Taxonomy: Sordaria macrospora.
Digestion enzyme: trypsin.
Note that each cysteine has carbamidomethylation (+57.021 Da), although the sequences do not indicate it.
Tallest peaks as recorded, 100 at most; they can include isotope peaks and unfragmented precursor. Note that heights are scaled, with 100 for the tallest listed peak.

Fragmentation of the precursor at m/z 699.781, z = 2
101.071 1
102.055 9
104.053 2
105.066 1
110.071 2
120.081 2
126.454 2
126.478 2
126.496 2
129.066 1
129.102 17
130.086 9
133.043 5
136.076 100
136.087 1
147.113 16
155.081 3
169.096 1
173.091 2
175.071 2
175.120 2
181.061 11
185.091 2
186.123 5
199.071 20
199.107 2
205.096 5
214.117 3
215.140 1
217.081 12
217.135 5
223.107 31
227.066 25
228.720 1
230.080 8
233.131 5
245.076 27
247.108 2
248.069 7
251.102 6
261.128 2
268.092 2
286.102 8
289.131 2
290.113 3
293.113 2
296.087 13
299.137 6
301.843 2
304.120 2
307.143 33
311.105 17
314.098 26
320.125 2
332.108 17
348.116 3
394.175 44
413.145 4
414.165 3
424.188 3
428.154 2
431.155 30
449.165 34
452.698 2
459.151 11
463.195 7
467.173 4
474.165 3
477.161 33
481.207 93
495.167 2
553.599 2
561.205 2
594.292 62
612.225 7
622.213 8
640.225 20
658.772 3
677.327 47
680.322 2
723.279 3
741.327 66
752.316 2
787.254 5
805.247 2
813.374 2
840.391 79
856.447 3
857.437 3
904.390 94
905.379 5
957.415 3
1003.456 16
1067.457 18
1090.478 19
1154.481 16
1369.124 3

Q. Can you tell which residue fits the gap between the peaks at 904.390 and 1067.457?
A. A gap of 163.067 fits tyrosine (Y), residue mass 163.063.

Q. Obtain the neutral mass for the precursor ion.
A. Result 1397.547 Da; calc: (m/z − 1.00728) × 2.

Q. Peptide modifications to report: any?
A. Yes, list oxidation on M6.

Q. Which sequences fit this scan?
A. EDSYYM[Oxidation]ISSCK (99%)

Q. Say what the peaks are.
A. 102.055 -> a1 | 104.053 -> immonium M | 129.102 -> y1-H2O | 130.086 -> y1-NH3 | 133.043 -> immonium C(cam) | 136.076 -> immonium Y | 147.113 -> y1 | 175.071 -> int. SS | 217.081 -> a2 | 223.107 -> int. SY-CO | 227.066 -> b2-H2O | 233.131 -> int. M[Oxidation]I-CO | 245.076 -> b2 | 248.069 -> int. SC | 251.102 -> int. SY | 261.128 -> int. M[Oxidation]I | 289.131 -> y2-H2O | 307.143 -> y2 | 311.105 -> int. YM[Oxidation] | 314.098 -> b3-H2O | 332.108 -> b3 | 394.175 -> y3 | 414.165 -> int. SYY | 424.188 -> int. YM[Oxidation]I | 452.698 -> y7(2+) | 463.195 -> y4-H2O | 467.173 -> a4 | 474.165 -> int. YYM[Oxidation] | 477.161 -> b4-H2O | 481.207 -> y4 | 495.167 -> b4 | 594.292 -> y5 | 640.225 -> b5-H2O | 677.327 -> y6-CH4SO | 741.327 -> y6 | 787.254 -> b6-H2O | 840.391 -> y7-CH4SO | 904.390 -> y7 | 1003.456 -> y8-CH4SO | 1067.457 -> y8 | 1154.481 -> y9

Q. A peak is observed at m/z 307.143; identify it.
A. The ion at m/z 307.143 is y2, corresponding to the last 2 residues (CK), charge 1+.